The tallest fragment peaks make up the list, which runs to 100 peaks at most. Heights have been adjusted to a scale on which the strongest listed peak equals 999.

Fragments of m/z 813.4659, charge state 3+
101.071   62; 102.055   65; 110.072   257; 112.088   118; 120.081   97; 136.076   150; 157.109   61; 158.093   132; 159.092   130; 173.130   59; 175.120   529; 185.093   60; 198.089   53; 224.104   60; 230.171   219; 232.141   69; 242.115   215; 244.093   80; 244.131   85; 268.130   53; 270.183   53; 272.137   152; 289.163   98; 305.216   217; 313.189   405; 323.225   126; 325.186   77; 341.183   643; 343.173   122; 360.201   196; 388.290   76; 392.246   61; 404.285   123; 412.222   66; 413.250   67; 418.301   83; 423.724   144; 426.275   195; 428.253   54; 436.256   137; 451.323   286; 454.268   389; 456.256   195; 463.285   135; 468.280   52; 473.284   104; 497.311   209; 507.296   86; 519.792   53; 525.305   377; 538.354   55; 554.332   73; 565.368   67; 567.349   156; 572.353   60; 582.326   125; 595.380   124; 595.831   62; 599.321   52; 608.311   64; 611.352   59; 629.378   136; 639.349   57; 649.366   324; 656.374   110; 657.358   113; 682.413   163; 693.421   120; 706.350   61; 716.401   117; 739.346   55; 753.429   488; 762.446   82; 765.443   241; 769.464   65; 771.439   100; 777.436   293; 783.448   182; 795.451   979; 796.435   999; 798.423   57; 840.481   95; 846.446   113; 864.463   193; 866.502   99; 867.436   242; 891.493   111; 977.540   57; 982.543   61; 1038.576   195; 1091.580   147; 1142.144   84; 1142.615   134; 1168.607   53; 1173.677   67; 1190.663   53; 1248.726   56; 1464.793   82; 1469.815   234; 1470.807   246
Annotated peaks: 451.323 -> y1, 538.354 -> y2, 595.380 -> y3, 682.413 -> y4, 753.429 -> y5, 840.481 -> y6, 1038.576 -> y8, 519.792 -> y8++, 1248.726 -> y10, 392.246 -> b1, 463.285 -> b2, 649.366 -> b3, 777.436 -> b4, 864.463 -> b5, 977.540 -> b6, 1091.580 -> b7, 1190.663 -> b8, 412.222 -> y6-NH3++, 846.446 -> b5-H2O, 101.071 -> Q immonium, 159.092 -> W immonium, 305.216 -> tag ion
Peptide: (+304.21)-SAWQSLNVPLPTSASGSK(+304.21)
Posterior probability: 90%
Modified residues: a TMTpro tag on the N-terminus and a TMTpro tag on K18 | Calculated mass: 2437.3462 Da | Precursor error: +12.2 ppm | Matched intensity: 22% | Observed mass: 2437.376 Da | Order not shown by the fragments: P9-L10, P11-T12

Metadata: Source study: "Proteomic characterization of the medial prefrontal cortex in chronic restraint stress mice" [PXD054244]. Source species: Mus musculus. Recorded for this sample: material: medial prefrontal cortex. The peptides result from digestion with trypsin. Analysis was carried out on Orbitrap Fusion Lumos.